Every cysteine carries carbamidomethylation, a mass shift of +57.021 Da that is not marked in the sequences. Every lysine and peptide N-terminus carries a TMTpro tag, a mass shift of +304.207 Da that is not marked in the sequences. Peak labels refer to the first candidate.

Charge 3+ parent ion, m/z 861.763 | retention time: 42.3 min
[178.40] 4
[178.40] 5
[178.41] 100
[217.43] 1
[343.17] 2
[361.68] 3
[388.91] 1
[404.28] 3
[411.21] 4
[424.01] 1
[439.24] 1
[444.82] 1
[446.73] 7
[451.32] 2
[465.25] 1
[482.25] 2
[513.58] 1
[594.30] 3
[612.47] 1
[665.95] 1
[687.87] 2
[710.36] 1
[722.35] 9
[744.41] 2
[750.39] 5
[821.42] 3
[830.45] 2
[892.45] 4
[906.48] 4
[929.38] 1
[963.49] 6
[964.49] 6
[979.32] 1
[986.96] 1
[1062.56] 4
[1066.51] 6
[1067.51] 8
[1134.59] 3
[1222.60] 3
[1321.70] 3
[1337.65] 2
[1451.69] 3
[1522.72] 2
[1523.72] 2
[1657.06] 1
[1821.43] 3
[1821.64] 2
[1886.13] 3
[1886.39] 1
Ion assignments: y5 (594.30); y7 +GV (750.39); y9 +GV (906.48); y10 +C (1066.51); y12 +GV (1222.60); b1 +C (465.25); b4 +AGE (722.35); b5 +V (821.42); b6 +A (892.45); b7 +A (963.49); b8 +V (1062.56); y3-NH3 (343.17); b7 iso1 (964.49)
Matches:
#1 CAGEVAAVANNGVCGVGVAYNAR, 99%
Mods: only the fixed ones
Chemical formula: C101[13C]7H176N32[15N]2O35S2
Theoretical neutral mass: 2582.2654 Da
Intensity explained: 23%
Bond coverage: 11 of 22
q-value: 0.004
Organism: Homo sapiens
Observed mass: 2582.267 Da
Residues the ladder does not order: A2-E4, A9-N11, G12-V13, G15-V16, G17-V18, A19-R23

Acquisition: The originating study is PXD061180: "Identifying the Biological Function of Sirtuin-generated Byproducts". Species of origin: Homo sapiens. Recorded for this sample: strain: HCT116; material: cell lysate; extract: soluble fraction after 48-58 °C heat gradient; multiplexed treatments: water control, O-acetyl-ADP-ribose, ADP-ribose, nicotinamide, NAD, AMP (1 mM each). Proteins were digested with trypsin. Acquired on Orbitrap Fusion Lumos with HCD.